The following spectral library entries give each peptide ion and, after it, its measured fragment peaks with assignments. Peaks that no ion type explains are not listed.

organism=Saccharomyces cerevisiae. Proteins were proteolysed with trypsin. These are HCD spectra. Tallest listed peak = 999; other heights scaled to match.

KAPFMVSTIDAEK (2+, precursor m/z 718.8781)
120.0814	363	immonium F
129.1027	999	y1-H2O
130.0867	206	y1-NH3
147.1135	353	y1
347.1940	114	y3
376.1712	191	int(PFM)
462.2202	117	y4
475.2392	118	int(PFMV)
562.2690	146	y10-NH3(2+)
619.3157	267	y11(2+)
763.3918	697	y7
862.4544	385	b8
993.4943	531	y9
1090.5582	116	b10
1140.5674	206	y10
1237.6304	343	y11
Estimated probability: 99%

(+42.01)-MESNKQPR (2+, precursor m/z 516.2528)
102.0551	604	immonium E
104.0537	471	immonium M
146.0644	817	a1
174.0591	576	b1
272.1712	665	y2
303.1022	558	b2
400.2303	318	y3
429.7263	407	y7(2+)
642.3701	420	y5
729.4069	999	y6
858.4474	869	y7
Estimated probability: 99%

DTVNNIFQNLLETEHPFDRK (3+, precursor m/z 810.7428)
102.0563	207	immonium E
110.0720	325	immonium H
120.0814	999	immonium F
129.1040	192	y1-H2O
147.1134	314	y1
189.0872	322	a2
199.0735	233	b2-H2O
201.1255	303	int(TV)
217.0833	502	b2
228.1356	198	int(NI)
229.0943	371	int(NN)
298.1412	479	b3-H2O
342.1820	176	int(NNI)
662.3648	663	y5
749.8898	219	y12(2+)
799.4269	482	y6
805.4158	282	y13-NH3(2+)
813.9246	196	y13(2+)
887.4551	700	y14(2+)
928.4640	347	y7
944.0057	317	y15(2+)
1029.5264	199	y8
1158.5581	471	y9
1159.5938	195	b10
1271.6450	225	y10
1272.6564	321	b11
Estimated probability: 99%

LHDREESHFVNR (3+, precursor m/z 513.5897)
110.0717	999	immonium H
120.0814	95	immonium F
175.1204	195	y1
251.1513	158	b2
388.2341	343	y3
475.8984	515	y11(3+)
502.7397	117	b8(2+)
507.9207	178	precursor-NH3(3+)
535.2990	741	y4
587.2989	231	y9(2+)
644.8115	366	y10(2+)
645.3098	449	y10(2+) M+1
713.3354	199	y11(2+)
780.3693	180	b6
849.3849	127	b7-H2O
867.4109	133	b7
Estimated probability: 99%

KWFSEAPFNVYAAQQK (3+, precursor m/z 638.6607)
101.0711	125	immonium Q
102.0556	145	immonium E
120.0815	407	immonium F
129.1028	999	y1-H2O
130.0871	419	y1-NH3
136.0761	928	immonium Y
147.1132	982	y1
258.1468	154	y2-NH3
275.1709	146	y2
359.1730	254	int(PFN)
385.2177	124	y3-H2O
474.2680	241	y4
545.3073	526	y5
678.3289	160	b5
708.3675	916	y6
731.3522	132	b6-H2O
749.3651	766	b6
807.4424	237	y7
921.4750	193	y8
993.4923	229	b8
1107.5276	238	b9
Estimated probability: 99%